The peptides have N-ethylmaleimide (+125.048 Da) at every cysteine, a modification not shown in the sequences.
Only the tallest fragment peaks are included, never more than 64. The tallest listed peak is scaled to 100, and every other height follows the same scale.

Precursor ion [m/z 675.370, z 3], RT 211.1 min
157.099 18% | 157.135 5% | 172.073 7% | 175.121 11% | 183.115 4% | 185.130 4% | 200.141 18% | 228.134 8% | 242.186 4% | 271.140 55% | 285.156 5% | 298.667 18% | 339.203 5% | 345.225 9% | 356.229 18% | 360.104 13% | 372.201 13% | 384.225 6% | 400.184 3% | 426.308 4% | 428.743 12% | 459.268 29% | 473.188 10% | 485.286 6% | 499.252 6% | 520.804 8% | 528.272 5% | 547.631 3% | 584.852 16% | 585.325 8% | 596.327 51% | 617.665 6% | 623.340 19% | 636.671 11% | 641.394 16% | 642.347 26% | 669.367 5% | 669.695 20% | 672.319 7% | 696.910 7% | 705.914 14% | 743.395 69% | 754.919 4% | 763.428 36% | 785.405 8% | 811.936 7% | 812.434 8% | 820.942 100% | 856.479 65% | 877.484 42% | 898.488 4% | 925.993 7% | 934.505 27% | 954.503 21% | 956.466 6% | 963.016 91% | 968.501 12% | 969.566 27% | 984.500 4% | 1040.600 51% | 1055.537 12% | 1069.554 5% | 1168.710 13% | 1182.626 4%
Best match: VGNLDDELKAILFHNGLR (almost certain)
PTMs: none
Monoisotopic mass: 2023.0851 Da
Matched intensity: 92%
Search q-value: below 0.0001
Residues whose order the peaks leave open: G16-L17
Matched peaks:
157.099 18% "b2" | 157.135 5% "int(AI-CO)" | 172.073 7% "int(GN)" | 175.121 11% "y1" | 183.115 4% "unassigned" | 185.130 4% "int(AI)" | 200.141 18% "int(KA)" | 228.134 8% "int(NL)" | 242.186 4% "int(LK)" | 271.140 55% "b3" | 285.156 5% "int(GNL)" | 298.667 18% "y5^2" | 339.203 5% "unassigned" | 345.225 9% "y3" | 356.229 18% "a4" | 360.104 13% "int(DDE)" | 372.201 13% "y6^2" | 384.225 6% "b4" | 400.184 3% "int(GNLD)" | 426.308 4% "int(LKAI)" | 428.743 12% "y7^2" | 459.268 29% "y4" | 473.188 10% "int(LDDE)" | 485.286 6% "y8^2" | 499.252 6% "b5" | 520.804 8% "y9^2" | 528.272 5% "b10^2" | 547.631 3% "unassigned" | 584.852 16% "y10^2" | 585.325 8% "y15^3" | 596.327 51% "y5" | 617.665 6% "unassigned" | 623.340 19% "y16^3" | 636.671 11% "unassigned" | 641.394 16% "y11^2" | 642.347 26% "y17^3" | 669.367 5% "parent-H2O^3" | 669.695 20% "parent-NH3^3" | 672.319 7% "unassigned" | 696.910 7% "y12-H2O^2" | 705.914 14% "y12^2" | 743.395 69% "y6" | 754.919 4% "y13-NH3^2" | 763.428 36% "y13^2" | 785.405 8% "unassigned" | 811.936 7% "y14-H2O^2" | 812.434 8% "y14-NH3^2" | 820.942 100% "y14^2" | 856.479 65% "y7" | 877.484 42% "y15^2" | 898.488 4% "unassigned" | 925.993 7% "y16-NH3^2" | 934.505 27% "y16^2" | 954.503 21% "y17-NH3^2" | 956.466 6% "unassigned" | 963.016 91% "y17^2" | 968.501 12% "unassigned" | 969.566 27% "y8" | 984.500 4% "b9" | 1040.600 51% "y9" | 1055.537 12% "b10" | 1069.554 5% "unassigned" | 1168.710 13% "unassigned" | 1182.626 4% "unassigned"

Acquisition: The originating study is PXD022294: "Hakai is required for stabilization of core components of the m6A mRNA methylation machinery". This sample is of Drosophila melanogaster origin. For digestion, trypsin was used. These are HCD spectra acquired on Q Exactive Plus.